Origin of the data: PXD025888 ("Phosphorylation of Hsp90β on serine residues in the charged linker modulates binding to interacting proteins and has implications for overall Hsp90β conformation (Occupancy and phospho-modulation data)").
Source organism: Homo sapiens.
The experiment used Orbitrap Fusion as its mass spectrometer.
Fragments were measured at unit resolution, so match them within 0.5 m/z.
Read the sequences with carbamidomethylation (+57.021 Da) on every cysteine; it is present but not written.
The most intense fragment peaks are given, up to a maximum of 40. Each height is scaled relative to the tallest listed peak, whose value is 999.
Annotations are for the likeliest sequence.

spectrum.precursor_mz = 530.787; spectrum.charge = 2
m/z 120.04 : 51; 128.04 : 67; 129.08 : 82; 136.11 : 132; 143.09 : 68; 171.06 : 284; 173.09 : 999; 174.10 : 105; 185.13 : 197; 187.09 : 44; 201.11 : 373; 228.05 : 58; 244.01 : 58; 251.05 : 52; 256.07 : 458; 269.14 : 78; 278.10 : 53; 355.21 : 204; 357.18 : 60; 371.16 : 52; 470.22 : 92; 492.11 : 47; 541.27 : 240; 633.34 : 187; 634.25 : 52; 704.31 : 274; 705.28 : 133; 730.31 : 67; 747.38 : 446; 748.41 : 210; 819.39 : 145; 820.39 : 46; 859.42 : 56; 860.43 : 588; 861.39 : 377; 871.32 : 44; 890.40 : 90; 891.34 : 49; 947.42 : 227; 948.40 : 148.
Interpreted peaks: 185.13 = y_1 +R(+10) | 256.07 = y_2 +A | 355.21 = y_3 +V | 470.22 = y_4 +D | 633.34 = y_5 +Y | 747.38 = y_6 +N | 860.43 = y_7 +I | 201.11 = b_2 +TV | 730.31 = y_6-NH3 | 859.42 = b_8-NH3 | 173.09 = a_2 | 136.11 = imm Y | 634.25 = y_5 iso1 | 748.41 = y_6 iso1 | 861.39 = y_7 iso1
Proposed sequence: TVINYDVAR(+10) 0.99
Intensity explained: 63%
Cleavages seen: 7 of 8
Organism: Homo sapiens
Observed mass: 1059.559 Da